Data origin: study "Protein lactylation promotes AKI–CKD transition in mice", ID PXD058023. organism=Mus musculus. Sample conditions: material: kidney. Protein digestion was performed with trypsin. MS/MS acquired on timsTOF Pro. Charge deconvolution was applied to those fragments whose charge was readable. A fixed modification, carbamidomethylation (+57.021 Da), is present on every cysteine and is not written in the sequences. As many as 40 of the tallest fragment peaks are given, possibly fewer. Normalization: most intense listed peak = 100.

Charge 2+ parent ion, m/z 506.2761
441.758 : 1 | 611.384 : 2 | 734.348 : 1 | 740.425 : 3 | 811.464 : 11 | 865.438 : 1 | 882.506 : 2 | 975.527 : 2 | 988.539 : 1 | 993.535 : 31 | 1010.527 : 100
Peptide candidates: {"EAAEK(+86.04)HLK": "about even, 40%", "none of these": "about even, 60%"}
Neutral mass: 1010.538 Da
Assignments:
  611.384 y4
  740.425 y5 +E
  811.464 y6 +A
  882.506 y7 +A
  441.758 y7²⁺
  865.438 b7
  734.348 b6-H2O